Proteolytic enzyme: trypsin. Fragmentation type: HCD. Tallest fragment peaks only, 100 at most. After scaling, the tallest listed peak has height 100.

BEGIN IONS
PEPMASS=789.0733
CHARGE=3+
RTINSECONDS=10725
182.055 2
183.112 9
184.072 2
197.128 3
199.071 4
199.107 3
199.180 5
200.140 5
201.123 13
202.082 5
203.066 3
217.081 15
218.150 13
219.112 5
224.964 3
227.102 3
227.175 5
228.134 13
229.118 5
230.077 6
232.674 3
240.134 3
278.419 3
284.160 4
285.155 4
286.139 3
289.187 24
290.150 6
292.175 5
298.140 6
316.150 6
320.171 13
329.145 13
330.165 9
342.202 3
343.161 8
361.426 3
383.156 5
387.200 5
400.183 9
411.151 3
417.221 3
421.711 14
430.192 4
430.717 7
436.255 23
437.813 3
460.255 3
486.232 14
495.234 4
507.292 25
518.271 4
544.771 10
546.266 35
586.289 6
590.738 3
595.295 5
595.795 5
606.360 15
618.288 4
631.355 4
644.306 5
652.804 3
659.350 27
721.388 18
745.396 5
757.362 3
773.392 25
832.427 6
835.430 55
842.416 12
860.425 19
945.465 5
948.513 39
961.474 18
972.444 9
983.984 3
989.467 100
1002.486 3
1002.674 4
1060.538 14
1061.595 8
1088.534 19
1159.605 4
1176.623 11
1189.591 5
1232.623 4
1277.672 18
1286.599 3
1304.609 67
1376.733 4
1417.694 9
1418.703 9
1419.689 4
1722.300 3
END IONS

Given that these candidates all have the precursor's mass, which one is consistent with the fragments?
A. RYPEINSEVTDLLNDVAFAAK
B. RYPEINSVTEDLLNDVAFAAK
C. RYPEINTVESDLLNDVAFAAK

Answer: A
Matched b and y ions by option: 29 for A, 24 for B and 21 for C.

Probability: 0.99
Annotation: internal NS-H2O = 184.07, internal SE-H2O = 199.07, internal PE-CO = 199.11, internal LL-CO = 199.18, y2-H2O = 200.14, y2-NH3 = 201.12, internal NS = 202.08, internal SE = 217.08, y2 = 218.15, internal AF = 219.11, internal PE = 227.10, internal LL = 227.18, internal IN = 228.13, internal EV = 229.12, internal ND = 230.08, internal DVA = 286.14, y3 = 289.19, internal AFA = 290.15, a2 = 292.18, internal SEV-H2O = 298.14, internal SEV = 316.15, b2 = 320.17, internal NDV = 329.15, internal EVT = 330.17, internal DLL = 342.20, internal LND = 343.16, b6²⁺ = 387.20, internal NDVA = 400.18, b3 = 417.22, b7-H2O²⁺ = 421.71, internal NSEV = 430.19, b7²⁺ = 430.72, y4 = 436.26, b8-H2O²⁺ = 486.23, b8²⁺ = 495.23, y5 = 507.29, a4 = 518.27, b9²⁺ = 544.77, b4 = 546.27, b10-H2O²⁺ = 586.29, b10²⁺ = 595.30, b10²⁺+i = 595.80, y6 = 606.36, a5 = 631.36, b11²⁺ = 652.80, b5 = 659.35, y7 = 721.39, a6 = 745.40, b6 = 773.39, a7 = 832.43, y8 = 835.43, b7-H2O = 842.42, b7 = 860.43, y9 = 948.51, a8 = 961.47, b8-NH3 = 972.44, b8 = 989.47, a9 = 1060.54, y10 = 1061.60, b9 = 1088.53, y11-NH3 = 1159.61, y11 = 1176.62, b10 = 1189.59, y12 = 1277.67, b11-H2O = 1286.60, b11 = 1304.61, y13 = 1376.73, b12 = 1417.69, b12+i = 1418.70